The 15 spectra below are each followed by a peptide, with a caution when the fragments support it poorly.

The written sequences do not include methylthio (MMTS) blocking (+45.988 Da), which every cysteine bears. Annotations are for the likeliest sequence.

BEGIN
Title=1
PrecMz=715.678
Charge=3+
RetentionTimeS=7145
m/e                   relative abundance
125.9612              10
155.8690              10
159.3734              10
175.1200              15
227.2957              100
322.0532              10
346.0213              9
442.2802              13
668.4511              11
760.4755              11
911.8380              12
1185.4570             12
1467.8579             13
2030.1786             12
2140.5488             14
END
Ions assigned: {"175.1200": "y(1) +R", "442.2802": "y(4) +PVA", "668.4511": "y(6) +LI", "322.0532": "b(3) +CGD"}
Proposed peptide: CGDADYLAAWDHILIPVAR, probability 0.60

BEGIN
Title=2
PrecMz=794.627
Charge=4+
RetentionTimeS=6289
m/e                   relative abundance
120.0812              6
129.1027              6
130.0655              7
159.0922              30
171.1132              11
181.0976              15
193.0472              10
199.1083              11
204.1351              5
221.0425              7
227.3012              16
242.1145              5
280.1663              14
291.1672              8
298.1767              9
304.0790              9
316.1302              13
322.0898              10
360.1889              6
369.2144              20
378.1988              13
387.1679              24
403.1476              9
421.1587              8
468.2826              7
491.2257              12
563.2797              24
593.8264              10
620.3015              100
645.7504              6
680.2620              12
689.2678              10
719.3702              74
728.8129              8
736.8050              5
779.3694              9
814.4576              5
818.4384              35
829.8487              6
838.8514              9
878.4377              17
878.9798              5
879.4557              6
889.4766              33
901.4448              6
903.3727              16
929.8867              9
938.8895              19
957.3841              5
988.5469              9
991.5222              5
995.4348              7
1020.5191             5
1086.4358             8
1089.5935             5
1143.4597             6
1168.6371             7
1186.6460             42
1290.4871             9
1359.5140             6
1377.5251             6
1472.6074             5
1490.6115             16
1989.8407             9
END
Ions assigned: {"204.1351": "y(2) +GK", "291.1672": "y(3) +S", "378.1988": "y(4) +S", "563.2797": "y(6) +GQ", "620.3015": "y(7) +G", "719.3702": "y(8) +V", "360.1889": "y(8)^2", "818.4384": "y(9) +V", "889.4766": "y(10) +A", "988.5469": "y(11) +V", "1089.5935": "y(12) +T", "1186.6460": "y(13) +P", "593.8264": "y(13)^2", "221.0425": "b(2) +AC", "322.0898": "b(3) +T", "421.1587": "b(4) +V", "1086.4358": "b(11)", "1143.4597": "b(12) +G", "1290.4871": "b(13) +M(+15.99)", "645.7504": "b(13)^2", "1377.5251": "b(14) +S", "689.2678": "b(14)^2", "1490.6115": "b(15) +L", "838.8514": "b(16)^2 +W", "903.3727": "b(17)^2 +E", "938.8895": "b(18)^2 +A", "1989.8407": "b(19) +L", "995.4348": "b(19)^2", "129.1027": "y(1)-H2O", "1168.6371": "y(13)-H2O", "304.0790": "b(3)-H2O", "403.1476": "b(4)-H2O", "1359.5140": "b(14)-H2O", "680.2620": "b(14)-H2O^2", "1472.6074": "b(15)-H2O", "736.8050": "b(15)-H2O^2", "829.8487": "b(16)-H2O^2", "929.8867": "b(18)-H2O^2", "193.0472": "a(2)", "171.1132": "internal LG", "181.0976": "internal PT-H2O", "199.1083": "internal PT", "280.1663": "internal PTV-H2O", "298.1767": "internal PTV", "316.1302": "internal WE", "369.2144": "internal PTVA", "387.1679": "internal WEA", "468.2826": "internal PTVAV", "159.0922": "immonium W"}
Proposed peptide: ACTVLGDHGGEGM(+15.99)SLWEALPTVAVVGGQSSGK, probability 0.99
Chemical formula: C134H215N37O46S3
Cleavages seen: 22 of 31

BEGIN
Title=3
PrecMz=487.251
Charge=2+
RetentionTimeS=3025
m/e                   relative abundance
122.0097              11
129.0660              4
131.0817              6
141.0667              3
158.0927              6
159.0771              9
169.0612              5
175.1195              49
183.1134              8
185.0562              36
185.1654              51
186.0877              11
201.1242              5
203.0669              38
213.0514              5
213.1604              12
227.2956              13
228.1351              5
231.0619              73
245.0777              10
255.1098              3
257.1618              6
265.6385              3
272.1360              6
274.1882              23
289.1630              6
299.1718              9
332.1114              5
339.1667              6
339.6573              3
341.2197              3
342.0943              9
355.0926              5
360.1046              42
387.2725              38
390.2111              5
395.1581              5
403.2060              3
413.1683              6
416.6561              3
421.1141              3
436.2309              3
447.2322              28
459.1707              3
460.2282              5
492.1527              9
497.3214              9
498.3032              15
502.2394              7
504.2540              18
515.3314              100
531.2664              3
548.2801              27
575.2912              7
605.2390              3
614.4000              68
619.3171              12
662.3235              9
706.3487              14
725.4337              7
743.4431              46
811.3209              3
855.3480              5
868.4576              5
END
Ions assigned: {"175.1195": "y(1) +R", "274.1882": "y(2) +V", "387.2725": "y(3) +I", "515.3314": "y(4) +Q", "614.4000": "y(5) +V", "743.4431": "y(6) +E", "231.0619": "b(2) +DD", "360.1046": "b(3) +E", "459.1707": "b(4) +V", "158.0927": "y(1)-NH3", "257.1618": "y(2)-NH3", "497.3214": "y(4)-H2O", "498.3032": "y(4)-NH3", "725.4337": "y(6)-H2O", "213.0514": "b(2)-H2O", "342.0943": "b(3)-H2O", "203.0669": "a(2)", "332.1114": "a(3)", "185.1654": "internal IV-CO", "213.1604": "internal IV", "228.1351": "internal VQ", "245.0777": "internal DE", "341.2197": "internal VQI"}
Proposed peptide: DDEVQIVR, probability 0.99
Chemical formula: C40H68N12O16
Cleavages seen: 6 of 7

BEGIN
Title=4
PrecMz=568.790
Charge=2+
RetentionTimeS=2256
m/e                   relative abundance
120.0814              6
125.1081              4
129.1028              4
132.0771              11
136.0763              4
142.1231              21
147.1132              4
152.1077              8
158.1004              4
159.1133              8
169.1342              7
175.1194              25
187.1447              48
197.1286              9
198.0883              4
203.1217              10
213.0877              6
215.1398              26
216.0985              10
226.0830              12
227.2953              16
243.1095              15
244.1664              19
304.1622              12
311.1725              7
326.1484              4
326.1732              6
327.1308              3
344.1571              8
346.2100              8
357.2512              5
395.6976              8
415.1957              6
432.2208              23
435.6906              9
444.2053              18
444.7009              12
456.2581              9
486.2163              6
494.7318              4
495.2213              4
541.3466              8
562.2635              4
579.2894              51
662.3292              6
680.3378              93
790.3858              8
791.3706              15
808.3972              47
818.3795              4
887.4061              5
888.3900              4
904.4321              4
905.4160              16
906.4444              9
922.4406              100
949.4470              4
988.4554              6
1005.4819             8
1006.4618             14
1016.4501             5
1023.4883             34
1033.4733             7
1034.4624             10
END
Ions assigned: {"175.1194": "y(1) +R", "304.1622": "y(2) +E", "432.2208": "y(3) +Q", "579.2894": "y(4) +F", "680.3378": "y(5) +T", "808.3972": "y(6) +Q", "922.4406": "y(7) +N", "1023.4883": "y(8) +T", "215.1398": "b(2) +LT", "415.1957": "y(3)-NH3", "562.2635": "y(4)-NH3", "662.3292": "y(5)-H2O", "790.3858": "y(6)-H2O", "791.3706": "y(6)-NH3", "395.6976": "y(6)-H2O^2", "904.4321": "y(7)-H2O", "905.4160": "y(7)-NH3", "1005.4819": "y(8)-H2O", "1006.4618": "y(8)-NH3", "197.1286": "b(2)-H2O", "311.1725": "b(3)-H2O", "187.1447": "a(2)", "198.0883": "internal TN-H2O", "216.0985": "internal TN", "243.1095": "internal NQ", "326.1484": "internal TNQ-H2O", "344.1571": "internal TNQ", "120.0814": "immonium F"}
Proposed peptide: LTNQTFQER, probability 0.99
Chemical formula: C48H77N15O17
Cleavages seen: 8 of 8

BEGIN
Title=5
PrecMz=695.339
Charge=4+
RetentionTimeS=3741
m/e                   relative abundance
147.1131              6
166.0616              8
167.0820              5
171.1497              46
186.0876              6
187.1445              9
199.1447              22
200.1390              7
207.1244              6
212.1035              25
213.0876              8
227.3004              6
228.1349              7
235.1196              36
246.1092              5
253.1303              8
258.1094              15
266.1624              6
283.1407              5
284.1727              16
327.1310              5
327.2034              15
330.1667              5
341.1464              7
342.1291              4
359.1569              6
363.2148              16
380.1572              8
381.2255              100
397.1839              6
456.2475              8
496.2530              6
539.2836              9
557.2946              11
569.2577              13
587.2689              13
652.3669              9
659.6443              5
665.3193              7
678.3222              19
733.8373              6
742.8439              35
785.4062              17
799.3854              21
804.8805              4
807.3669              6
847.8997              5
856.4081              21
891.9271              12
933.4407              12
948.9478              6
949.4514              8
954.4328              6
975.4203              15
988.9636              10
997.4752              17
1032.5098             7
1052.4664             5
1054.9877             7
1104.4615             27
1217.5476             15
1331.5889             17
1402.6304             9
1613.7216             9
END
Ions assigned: {"147.1131": "y(1) +K", "284.1727": "y(2) +H", "381.2255": "y(3) +P", "496.2530": "y(4) +D", "1052.4664": "y(9)", "678.3222": "y(11)^2 +FR", "742.8439": "y(12)^2 +E", "799.3854": "y(13)^2 +I", "856.4081": "y(14)^2 +N", "891.9271": "y(15)^2 +A", "948.9478": "y(16)^2 +N", "997.4752": "y(17)^2 +P", "665.3193": "y(17)^3", "1054.9877": "y(18)^2 +D", "199.1447": "b(2) +VV", "327.2034": "b(3) +Q", "456.2475": "b(4) +E", "557.2946": "b(5) +T", "785.4062": "b(7) +ID", "266.1624": "y(2)-H2O", "363.2148": "y(3)-H2O", "733.8373": "y(12)-H2O^2", "847.8997": "y(14)-NH3^2", "988.9636": "y(17)-NH3^2", "539.2836": "b(5)-H2O", "652.3669": "b(6)-H2O", "171.1497": "a(2)", "186.0876": "internal NA", "200.1390": "internal VQ-CO", "207.1244": "internal PH-CO", "212.1035": "internal PN", "213.0876": "internal DP", "228.1349": "internal VQ", "235.1196": "internal PH", "258.1094": "internal QE", "283.1407": "internal PNA", "327.1310": "internal DPN", "330.1667": "internal TID", "341.1464": "internal QET-H2O", "359.1569": "internal QET", "397.1839": "internal PNAN", "949.4514": "y(16)^2 isotope"}
Proposed peptide: VVQETIDPNANIEFRPNTEDDPHK, probability 0.99
Chemical formula: C119H184N34O43
Cleavages seen: 17 of 23

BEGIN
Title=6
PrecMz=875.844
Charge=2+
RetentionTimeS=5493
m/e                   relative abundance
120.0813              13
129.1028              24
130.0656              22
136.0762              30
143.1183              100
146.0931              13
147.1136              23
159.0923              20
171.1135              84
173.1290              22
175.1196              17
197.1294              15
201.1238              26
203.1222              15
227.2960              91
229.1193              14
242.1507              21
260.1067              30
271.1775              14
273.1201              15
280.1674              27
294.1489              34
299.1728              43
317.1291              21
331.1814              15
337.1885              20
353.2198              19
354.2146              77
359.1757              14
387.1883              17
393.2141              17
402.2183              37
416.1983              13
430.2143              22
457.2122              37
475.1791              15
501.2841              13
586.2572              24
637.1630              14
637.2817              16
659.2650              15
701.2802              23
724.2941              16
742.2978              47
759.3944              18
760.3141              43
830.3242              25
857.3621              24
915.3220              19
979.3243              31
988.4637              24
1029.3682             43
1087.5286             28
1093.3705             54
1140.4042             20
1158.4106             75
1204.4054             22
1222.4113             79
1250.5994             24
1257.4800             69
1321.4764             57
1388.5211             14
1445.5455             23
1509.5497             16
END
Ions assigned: {"147.1136": "y(1) +K", "294.1489": "y(2) +M(+15.99)", "457.2122": "y(3) +Y", "586.2572": "y(4) +E", "701.2802": "y(5) +D", "830.3242": "y(6) +E", "979.3243": "y(7) +C", "1093.3705": "y(8) +N", "1222.4113": "y(9) +E", "1321.4764": "y(10) +V", "1509.5497": "y(12) +GM", "171.1135": "b(2) +GL", "242.1507": "b(3) +A", "299.1728": "b(4) +G", "430.2143": "b(5) +M", "129.1028": "y(1)-H2O", "393.2141": "y(3)-CH4SO", "637.2817": "y(5)-CH4SO", "915.3220": "y(7)-CH4SO", "1029.3682": "y(8)-CH4SO", "1158.4106": "y(9)-CH4SO", "1204.4054": "y(9)-H2O", "1257.4800": "y(10)-CH4SO", "1388.5211": "y(11)-CH4SO", "1445.5455": "y(12)-CH4SO", "143.1183": "a(2)", "271.1775": "a(4)", "402.2183": "a(5)", "260.1067": "internal AGM", "359.1757": "internal AGMV", "136.0762": "immonium Y"}
Proposed peptide: GLAGMVENCEDEYM(+15.99)K, probability 0.99
Chemical formula: C70H111N17O27S4
Cleavages seen: 13 of 14

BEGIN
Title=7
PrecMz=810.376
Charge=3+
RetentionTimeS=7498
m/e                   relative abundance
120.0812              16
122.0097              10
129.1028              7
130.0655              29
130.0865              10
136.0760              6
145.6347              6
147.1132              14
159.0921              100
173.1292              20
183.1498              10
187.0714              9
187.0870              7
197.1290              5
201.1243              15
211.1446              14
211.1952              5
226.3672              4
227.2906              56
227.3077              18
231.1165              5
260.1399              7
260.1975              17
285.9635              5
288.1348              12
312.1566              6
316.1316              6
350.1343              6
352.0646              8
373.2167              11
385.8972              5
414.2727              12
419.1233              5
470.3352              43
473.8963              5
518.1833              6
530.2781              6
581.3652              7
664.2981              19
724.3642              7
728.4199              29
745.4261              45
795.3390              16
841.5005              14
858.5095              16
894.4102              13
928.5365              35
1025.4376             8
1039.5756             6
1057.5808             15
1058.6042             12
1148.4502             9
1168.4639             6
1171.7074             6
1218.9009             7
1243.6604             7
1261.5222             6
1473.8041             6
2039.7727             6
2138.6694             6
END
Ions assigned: {"147.1132": "y(1) +K", "260.1975": "y(2) +L", "470.3352": "y(4) +PI", "728.4199": "y(6) +EE", "841.5005": "y(7) +L", "928.5365": "y(8) +S", "1057.5808": "y(9) +E", "1243.6604": "y(10) +W", "288.1348": "b(2) +WT", "129.1028": "y(1)-H2O", "130.0865": "y(1)-NH3", "581.3652": "y(5)-H2O", "1039.5756": "y(9)-H2O", "260.1399": "a(2)", "350.1343": "internal AYD", "136.0760": "immonium Y", "159.0921": "immonium W"}
Proposed peptide: WTGLAYDECTWESLEEPILK, probability 0.90
Chemical formula: C110H161N23O35S2
Cleavages seen: 9 of 19

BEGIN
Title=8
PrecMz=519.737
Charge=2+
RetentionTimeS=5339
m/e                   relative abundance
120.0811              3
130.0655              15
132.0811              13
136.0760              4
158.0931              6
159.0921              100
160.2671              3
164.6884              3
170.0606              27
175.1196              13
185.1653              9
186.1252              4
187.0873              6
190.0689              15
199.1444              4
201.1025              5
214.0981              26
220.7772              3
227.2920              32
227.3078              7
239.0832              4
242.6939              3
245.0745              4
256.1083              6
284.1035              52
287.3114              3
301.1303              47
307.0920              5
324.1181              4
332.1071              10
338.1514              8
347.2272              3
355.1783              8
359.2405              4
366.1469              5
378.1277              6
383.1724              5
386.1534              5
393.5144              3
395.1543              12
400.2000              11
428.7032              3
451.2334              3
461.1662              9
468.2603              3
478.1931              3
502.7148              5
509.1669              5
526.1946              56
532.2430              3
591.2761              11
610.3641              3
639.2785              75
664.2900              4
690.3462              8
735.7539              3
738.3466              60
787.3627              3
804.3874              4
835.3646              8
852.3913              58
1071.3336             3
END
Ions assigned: {"175.1196": "y(1) +R", "324.1181": "y(2) +C", "395.1543": "y(3) +A", "526.1946": "y(4) +M", "639.2785": "y(5) +I", "738.3466": "y(6) +V", "852.3913": "y(7) +N", "301.1303": "b(2) +WN", "400.2000": "b(3) +V", "158.0931": "y(1)-NH3", "307.0920": "y(2)-NH3", "378.1277": "y(3)-NH3", "509.1669": "y(4)-NH3", "835.3646": "y(7)-NH3", "284.1035": "b(2)-NH3", "383.1724": "b(3)-NH3", "159.0921": "immonium W"}
Proposed peptide: WNVIMACR, probability 0.99
Chemical formula: C44H71N13O10S3
Cleavages seen: 7 of 7

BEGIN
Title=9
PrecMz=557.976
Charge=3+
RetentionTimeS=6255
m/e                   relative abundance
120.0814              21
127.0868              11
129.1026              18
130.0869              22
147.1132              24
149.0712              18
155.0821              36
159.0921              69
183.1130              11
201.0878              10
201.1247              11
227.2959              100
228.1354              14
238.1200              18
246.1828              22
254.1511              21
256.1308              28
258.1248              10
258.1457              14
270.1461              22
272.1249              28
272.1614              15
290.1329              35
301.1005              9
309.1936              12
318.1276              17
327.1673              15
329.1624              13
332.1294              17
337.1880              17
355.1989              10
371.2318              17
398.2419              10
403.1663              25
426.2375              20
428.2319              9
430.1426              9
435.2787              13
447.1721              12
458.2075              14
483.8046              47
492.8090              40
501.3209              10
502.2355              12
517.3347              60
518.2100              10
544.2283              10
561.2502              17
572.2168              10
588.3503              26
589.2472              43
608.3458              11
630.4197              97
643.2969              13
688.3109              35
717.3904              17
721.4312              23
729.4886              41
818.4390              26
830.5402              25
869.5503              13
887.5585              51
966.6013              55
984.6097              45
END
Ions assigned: {"147.1132": "y(1) +K", "246.1828": "y(2) +V", "517.3347": "y(5) +GTL", "630.4197": "y(6) +L", "729.4886": "y(7) +V", "830.5402": "y(8) +T", "887.5585": "y(9) +G", "984.6097": "y(10) +P", "492.8090": "y(10)^2", "318.1276": "b(2) +WM", "447.1721": "b(3) +E", "518.2100": "b(4) +A", "589.2472": "b(5) +A", "688.3109": "b(6) +V", "129.1026": "y(1)-H2O", "130.0869": "y(1)-NH3", "869.5503": "y(9)-H2O", "435.2787": "y(9)-H2O^2", "966.6013": "y(10)-H2O", "483.8046": "y(10)-H2O^2", "290.1329": "a(2)", "561.2502": "a(5)", "127.0868": "internal PG-CO", "155.0821": "internal PG", "183.1130": "internal TV-H2O", "201.0878": "internal EA", "201.1247": "internal TV", "238.1200": "internal PGT-H2O", "254.1511": "internal VPG", "256.1308": "internal PGT", "258.1457": "internal GTV", "272.1249": "internal EAA", "272.1614": "internal LGT", "332.1294": "internal MEA", "355.1989": "internal VPGT", "371.2318": "internal GTVL", "403.1663": "internal MEAA", "159.0921": "immonium W"}
Proposed peptide: WMEAAVPGTVLGTLVK, probability 0.99
Chemical formula: C77H126N18O21S
Cleavages seen: 12 of 15

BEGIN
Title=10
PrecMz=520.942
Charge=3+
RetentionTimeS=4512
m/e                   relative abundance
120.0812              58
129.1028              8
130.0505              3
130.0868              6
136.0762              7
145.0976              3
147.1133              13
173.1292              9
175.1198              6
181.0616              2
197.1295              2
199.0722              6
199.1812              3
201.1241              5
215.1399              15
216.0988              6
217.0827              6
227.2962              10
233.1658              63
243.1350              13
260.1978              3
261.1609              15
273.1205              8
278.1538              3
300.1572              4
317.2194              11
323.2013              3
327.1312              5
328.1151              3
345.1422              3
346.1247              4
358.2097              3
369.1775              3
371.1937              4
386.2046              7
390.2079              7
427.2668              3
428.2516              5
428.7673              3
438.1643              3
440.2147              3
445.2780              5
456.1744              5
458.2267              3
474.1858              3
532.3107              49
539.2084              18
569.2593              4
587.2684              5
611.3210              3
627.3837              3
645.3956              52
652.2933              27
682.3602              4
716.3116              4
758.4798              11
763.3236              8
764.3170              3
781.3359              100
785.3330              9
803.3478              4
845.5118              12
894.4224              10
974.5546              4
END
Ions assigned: {"147.1133": "y(1) +K", "260.1978": "y(2) +L", "317.2194": "y(3) +G", "445.2780": "y(4) +Q", "532.3107": "y(5) +S", "645.3956": "y(6) +L", "323.2013": "y(6)^2", "758.4798": "y(7) +L", "845.5118": "y(8) +S", "974.5546": "y(9) +E", "243.1350": "b(2) +LE", "300.1572": "b(3) +G", "371.1937": "b(4) +A", "458.2267": "b(5) +S", "587.2684": "b(6) +E", "716.3116": "b(7) +E", "803.3478": "b(8) +S", "129.1028": "y(1)-H2O", "130.0868": "y(1)-NH3", "427.2668": "y(4)-H2O", "428.2516": "y(4)-NH3", "627.3837": "y(6)-H2O", "440.2147": "b(5)-H2O", "569.2593": "b(6)-H2O", "785.3330": "b(8)-H2O", "215.1399": "a(2)", "216.0988": "internal GAS", "273.1205": "internal SQG", "328.1151": "internal SEE-H2O", "345.1422": "internal EGAS", "346.1247": "internal SEE", "386.2046": "internal LSQG"}
Proposed peptide: LEGASEESLLSQGLK, probability 0.99
Chemical formula: C66H113N17O26
Cleavages seen: 13 of 14

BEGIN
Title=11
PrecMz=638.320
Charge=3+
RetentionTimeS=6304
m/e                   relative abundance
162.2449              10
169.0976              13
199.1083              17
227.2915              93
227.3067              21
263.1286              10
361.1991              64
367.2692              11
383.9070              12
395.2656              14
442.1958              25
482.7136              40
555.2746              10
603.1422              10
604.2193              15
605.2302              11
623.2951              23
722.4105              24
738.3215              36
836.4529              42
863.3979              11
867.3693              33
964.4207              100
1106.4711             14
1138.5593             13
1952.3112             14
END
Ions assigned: {"361.1991": "y(2) +WR", "623.2951": "y(4) +FD", "738.3215": "y(5) +D", "867.3693": "y(6) +E", "964.4207": "y(7) +P", "482.7136": "y(7)^2", "169.0976": "b(2) +AP", "395.2656": "b(4) +IL", "722.4105": "b(7) +PTE", "836.4529": "b(8) +N", "367.2692": "a(4)", "199.1083": "internal PT", "442.1958": "internal PTEN", "555.2746": "internal PTENL"}
Proposed peptide: APILPTENLPEDFDWR, probability 0.99
Chemical formula: C88H129N21O27
Cleavages seen: 9 of 15

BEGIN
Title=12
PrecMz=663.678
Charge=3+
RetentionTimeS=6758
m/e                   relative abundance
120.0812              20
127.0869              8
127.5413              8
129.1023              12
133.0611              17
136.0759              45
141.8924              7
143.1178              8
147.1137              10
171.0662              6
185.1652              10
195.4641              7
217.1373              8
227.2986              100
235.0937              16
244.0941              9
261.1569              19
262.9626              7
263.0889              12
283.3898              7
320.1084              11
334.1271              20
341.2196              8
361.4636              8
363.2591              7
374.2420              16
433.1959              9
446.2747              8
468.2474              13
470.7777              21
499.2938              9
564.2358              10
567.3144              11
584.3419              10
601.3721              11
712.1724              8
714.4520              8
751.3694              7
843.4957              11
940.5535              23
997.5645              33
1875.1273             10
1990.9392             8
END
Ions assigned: {"147.1137": "y(1) +K", "261.1569": "y(2) +N", "374.2420": "y(3) +I", "601.3721": "y(5) +QV", "714.4520": "y(6) +L", "843.4957": "y(7) +E", "940.5535": "y(8) +P", "470.7777": "y(8)^2", "997.5645": "y(9) +G", "499.2938": "y(9)^2", "263.0889": "b(2) +LC", "334.1271": "b(3) +A", "433.1959": "b(4) +V", "564.2358": "b(5) +M", "129.1023": "y(1)-H2O", "584.3419": "y(5)-NH3", "235.0937": "a(2)", "320.1084": "internal CAV", "341.2196": "internal LQV", "468.2474": "internal PELQ", "567.3144": "internal PELQV"}
Proposed peptide: LCAVMLDTVGPELQVINK, probability 0.99
Chemical formula: C86H149N21O26S3
Cleavages seen: 12 of 17

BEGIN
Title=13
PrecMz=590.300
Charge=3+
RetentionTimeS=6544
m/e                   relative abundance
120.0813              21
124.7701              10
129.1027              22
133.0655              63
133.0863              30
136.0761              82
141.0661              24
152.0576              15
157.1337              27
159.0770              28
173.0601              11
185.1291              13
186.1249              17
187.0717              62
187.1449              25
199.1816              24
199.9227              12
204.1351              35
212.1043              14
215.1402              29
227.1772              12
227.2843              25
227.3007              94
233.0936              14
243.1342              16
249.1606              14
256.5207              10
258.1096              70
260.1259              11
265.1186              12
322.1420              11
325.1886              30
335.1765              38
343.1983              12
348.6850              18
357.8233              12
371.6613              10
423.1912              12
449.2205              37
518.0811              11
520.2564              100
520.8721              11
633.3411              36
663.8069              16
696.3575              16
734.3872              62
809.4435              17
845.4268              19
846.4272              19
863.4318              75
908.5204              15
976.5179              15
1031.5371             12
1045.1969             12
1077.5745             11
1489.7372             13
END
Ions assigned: {"204.1351": "y(2) +GK", "335.1765": "y(3) +M", "449.2205": "y(4) +N", "520.2564": "y(5) +A", "633.3411": "y(6) +I", "734.3872": "y(7) +T", "863.4318": "y(8) +E", "976.5179": "y(9) +L", "1077.5745": "y(10) +T", "187.0717": "b(2) +AD", "258.1096": "b(3) +A", "129.1027": "y(1)-H2O", "186.1249": "y(2)-H2O", "845.4268": "y(8)-H2O", "159.0770": "a(2)", "157.1337": "internal AI-CO", "185.1291": "internal AI", "187.1449": "internal TL-CO", "215.1402": "internal TL", "243.1342": "internal LE", "260.1259": "internal SAT", "322.1420": "internal YSA", "423.1912": "internal YSAT", "136.0761": "immonium Y", "846.4272": "y(8)-H2O isotope"}
Proposed peptide: ADAIYSATLETIANMGK, probability 0.99
Chemical formula: C76H125N19O27S
Cleavages seen: 11 of 16

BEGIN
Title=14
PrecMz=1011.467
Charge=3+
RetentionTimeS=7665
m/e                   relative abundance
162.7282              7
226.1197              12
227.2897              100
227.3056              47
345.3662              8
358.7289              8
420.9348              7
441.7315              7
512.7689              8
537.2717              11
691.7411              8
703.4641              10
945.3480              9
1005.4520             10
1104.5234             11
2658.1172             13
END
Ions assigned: {"537.2717": "y(4)", "1005.4520": "b(8)", "1104.5234": "b(9) +V"}
Proposed peptide: ENKEDFEIVLISLEDDEESFNQDFK, probability 0.60

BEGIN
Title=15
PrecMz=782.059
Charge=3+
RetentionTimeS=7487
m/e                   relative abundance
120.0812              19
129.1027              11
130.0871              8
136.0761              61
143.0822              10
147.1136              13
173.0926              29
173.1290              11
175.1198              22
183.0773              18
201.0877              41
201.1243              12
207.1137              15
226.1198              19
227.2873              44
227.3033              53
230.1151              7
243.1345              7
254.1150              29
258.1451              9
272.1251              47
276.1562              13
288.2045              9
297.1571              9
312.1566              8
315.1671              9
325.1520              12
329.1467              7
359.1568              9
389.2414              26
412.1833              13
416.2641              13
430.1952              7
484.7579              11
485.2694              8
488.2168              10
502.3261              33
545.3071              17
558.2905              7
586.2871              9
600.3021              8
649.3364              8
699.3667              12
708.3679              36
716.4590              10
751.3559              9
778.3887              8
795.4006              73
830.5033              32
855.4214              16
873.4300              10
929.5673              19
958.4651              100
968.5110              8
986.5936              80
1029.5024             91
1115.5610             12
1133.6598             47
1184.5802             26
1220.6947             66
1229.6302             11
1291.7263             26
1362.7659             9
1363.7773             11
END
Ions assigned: {"175.1198": "y(1) +R", "288.2045": "y(2) +L", "416.2641": "y(3) +Q", "545.3071": "y(4) +E", "708.3679": "y(5) +Y", "795.4006": "y(6) +S", "958.4651": "y(7) +Y", "1029.5024": "y(8) +A", "1229.6302": "y(10) +SL", "586.2871": "b(6)", "699.3667": "b(7) +L", "873.4300": "b(9) +SS", "1115.5610": "b(11) +LE", "855.4214": "b(9)-H2O", "968.5110": "b(10)-H2O", "1184.5802": "b(12)-H2O", "129.1027": "a(2)", "558.2905": "a(6)", "297.1571": "internal INS-H2O", "315.1671": "internal INS", "430.1952": "internal INSD", "136.0761": "immonium Y"}
Proposed peptide: VGINSDLSSLESLAYSYEQLR, probability 0.99
Chemical formula: C102H162N26O37
Cleavages seen: 12 of 20

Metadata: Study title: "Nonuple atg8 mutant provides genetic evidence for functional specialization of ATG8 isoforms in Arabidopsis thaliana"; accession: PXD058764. This one is from Arabidopsis thaliana. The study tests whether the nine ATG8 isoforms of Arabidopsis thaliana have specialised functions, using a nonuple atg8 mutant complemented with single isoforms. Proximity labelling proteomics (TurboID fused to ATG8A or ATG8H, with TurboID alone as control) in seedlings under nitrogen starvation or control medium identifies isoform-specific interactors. The sample: strain: Col-0; material: seedlings, 7-day-old; extract: streptavidin pull-down of biotinylated proteins, on-bead trypsin digest. The proteins were cleaved with trypsin. Acquisition: HCD on Orbitrap Exploris 480.